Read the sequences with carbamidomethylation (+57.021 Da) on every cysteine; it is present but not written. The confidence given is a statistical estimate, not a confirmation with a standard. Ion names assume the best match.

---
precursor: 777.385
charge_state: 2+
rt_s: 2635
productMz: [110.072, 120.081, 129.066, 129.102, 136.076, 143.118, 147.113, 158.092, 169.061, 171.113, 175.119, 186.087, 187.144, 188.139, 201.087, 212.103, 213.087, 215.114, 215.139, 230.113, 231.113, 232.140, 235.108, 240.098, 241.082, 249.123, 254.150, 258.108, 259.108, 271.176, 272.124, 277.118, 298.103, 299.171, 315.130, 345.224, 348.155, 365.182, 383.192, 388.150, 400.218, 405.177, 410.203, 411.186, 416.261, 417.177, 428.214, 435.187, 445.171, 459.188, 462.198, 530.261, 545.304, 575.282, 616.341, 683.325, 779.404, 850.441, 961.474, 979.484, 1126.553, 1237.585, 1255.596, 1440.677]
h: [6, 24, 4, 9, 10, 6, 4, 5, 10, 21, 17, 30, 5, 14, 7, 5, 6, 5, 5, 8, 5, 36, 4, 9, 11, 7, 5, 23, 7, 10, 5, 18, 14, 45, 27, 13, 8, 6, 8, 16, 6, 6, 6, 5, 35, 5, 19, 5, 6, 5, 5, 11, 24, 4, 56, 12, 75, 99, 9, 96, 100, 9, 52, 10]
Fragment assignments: y1 at 175.119 | y2 at 232.140 | y3 at 345.224 | y4 at 416.261 | y5 at 545.304 | y6 at 616.341 | y7 at 779.404 | y8 at 850.441 | y9 at 979.484 | y10 at 1126.553 | y11 at 1255.596 | y13 at 1440.677 | b2 at 171.113 | b3 at 299.171 | b4 at 428.214 | b5 at 575.282 | y1-NH3 at 158.092 | y2-NH3 at 215.114 | y9-H2O at 961.474 | y11-H2O at 1237.585 | y12-H2O++ at 683.325 | b4-H2O at 410.203 | b4-NH3 at 411.186 | a2 at 143.118 | a3 at 271.176 | a4 at 400.218 | internal GQ at 186.087 | internal EA at 201.087 | internal QE-CO at 230.113 | internal AY at 235.108 | internal QE-H2O at 240.098 | internal EF-CO at 249.123 | internal QE at 258.108 | internal EF-H2O at 259.108 | internal AQ(deam)A at 272.124 | internal EF at 277.118 | internal GQE at 315.130 | internal FEA at 348.155 | internal QEF at 405.177 | internal EAYA at 435.187 | internal GQEF at 462.198 | immonium F at 120.081 | immonium Y at 136.076
Ranking:
- LGQEFEAYAQ(deam)AIGR (99%)
Modifications: deamidation on Q10; Formula: C69H104N18O23; Calculated mass: 1552.7522 Da; Intensity explained: 86%; Bond coverage: 13 of 13; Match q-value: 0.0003; Source protein: Aspartate ammonia-lyase (Aspartase) (aspA, F4LW58); Position in protein: 196-209; Precursor neutral mass: 1552.755 Da

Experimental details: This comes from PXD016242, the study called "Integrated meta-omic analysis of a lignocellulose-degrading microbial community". Sample details: organism: SEM1b microbial consortium (Ruminiclostridium thermocellum, Coprothermobacter proteolyticus, Methanothermobacter thermautotrophicus and others); material: cells from culture; medium: spruce cellulose medium; time: 23 h. enzyme=trypsin. The fragmentation method was HCD, and the measurements were made on Q Exactive.